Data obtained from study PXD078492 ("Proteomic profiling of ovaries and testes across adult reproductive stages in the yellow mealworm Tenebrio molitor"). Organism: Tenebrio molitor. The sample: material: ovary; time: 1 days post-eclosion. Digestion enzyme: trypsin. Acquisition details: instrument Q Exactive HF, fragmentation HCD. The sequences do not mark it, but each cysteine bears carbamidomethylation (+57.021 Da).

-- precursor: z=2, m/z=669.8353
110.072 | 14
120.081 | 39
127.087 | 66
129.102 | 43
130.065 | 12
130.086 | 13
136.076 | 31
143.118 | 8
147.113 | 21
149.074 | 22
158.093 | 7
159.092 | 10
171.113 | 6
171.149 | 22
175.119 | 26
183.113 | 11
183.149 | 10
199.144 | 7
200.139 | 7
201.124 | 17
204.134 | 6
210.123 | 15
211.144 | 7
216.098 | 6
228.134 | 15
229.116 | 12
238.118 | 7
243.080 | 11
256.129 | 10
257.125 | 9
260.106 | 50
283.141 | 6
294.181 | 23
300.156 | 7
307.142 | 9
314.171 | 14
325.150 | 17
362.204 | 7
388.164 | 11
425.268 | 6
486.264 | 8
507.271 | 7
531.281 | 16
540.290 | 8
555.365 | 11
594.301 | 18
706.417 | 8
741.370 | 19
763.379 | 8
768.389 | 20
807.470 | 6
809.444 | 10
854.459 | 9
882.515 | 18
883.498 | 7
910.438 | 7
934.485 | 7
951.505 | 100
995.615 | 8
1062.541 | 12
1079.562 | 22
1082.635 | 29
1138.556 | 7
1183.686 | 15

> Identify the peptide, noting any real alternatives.
MQQPLFSAFNR - firm

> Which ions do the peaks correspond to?
immonium F: 120.081
y1-NH3: 158.093
y1: 175.119
b2-NH3: 243.080
b2: 260.106
b3: 388.164
y4: 507.271
y9-H2O++: 531.281
y9++: 540.290
y5: 594.301
y6: 741.370
y7: 854.459
y8-NH3: 934.485
y8: 951.505
y9-NH3: 1062.541
y9: 1079.562